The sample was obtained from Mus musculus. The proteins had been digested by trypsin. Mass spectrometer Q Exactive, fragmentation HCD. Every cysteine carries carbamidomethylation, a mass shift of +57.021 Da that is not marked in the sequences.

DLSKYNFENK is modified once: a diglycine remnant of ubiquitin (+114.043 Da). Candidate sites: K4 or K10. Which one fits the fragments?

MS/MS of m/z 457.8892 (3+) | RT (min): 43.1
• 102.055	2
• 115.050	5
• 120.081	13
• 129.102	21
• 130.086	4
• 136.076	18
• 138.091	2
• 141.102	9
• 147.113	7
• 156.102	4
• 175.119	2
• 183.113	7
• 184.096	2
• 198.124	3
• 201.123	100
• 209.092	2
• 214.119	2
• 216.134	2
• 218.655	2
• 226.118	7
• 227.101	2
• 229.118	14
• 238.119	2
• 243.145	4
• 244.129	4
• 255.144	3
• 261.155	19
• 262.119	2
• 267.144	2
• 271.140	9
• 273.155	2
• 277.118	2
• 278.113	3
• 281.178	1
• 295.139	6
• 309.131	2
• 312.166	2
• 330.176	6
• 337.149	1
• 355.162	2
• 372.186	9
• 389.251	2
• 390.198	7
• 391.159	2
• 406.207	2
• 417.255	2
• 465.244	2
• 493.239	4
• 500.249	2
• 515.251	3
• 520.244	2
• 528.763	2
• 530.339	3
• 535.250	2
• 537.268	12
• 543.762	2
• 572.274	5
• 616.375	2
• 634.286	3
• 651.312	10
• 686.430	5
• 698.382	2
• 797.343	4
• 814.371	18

The observation of y3 at 390.198, y4 at 537.268 and y6 at 814.371 is consistent with K4 and inconsistent with K10. The position is K4, as in DLSK(gg)YNFENK.

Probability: 99%
Annotation: a2 at 201.123 | y1-18 at 129.102 | y2 at 261.155 | y6 at 814.371 | imm Y at 136.076 | b2 at 229.118 | imm F at 120.081 | y4 at 537.268 | y5 at 651.312 | y3-18 at 372.186 | y3 at 390.198 | y1 at 147.113 | internal-SK(gg) at 330.176 | y8^2 at 572.274 | y2-17 at 244.129 | y2-18 at 243.145 | y1-17 at 130.086 | y6-17 at 797.343 | internal-SK(gg)Y at 493.239 | internal-YN at 278.113 | y5-17 at 634.286 | y4-17 at 520.244 | y7^2 at 528.763 | imm E at 102.055 | internal-FE at 277.118 | internal-K(gg)Y at 406.207 | internal-NFE at 391.159 | internal-SK(gg)-18 at 312.166 | internal-NF at 262.119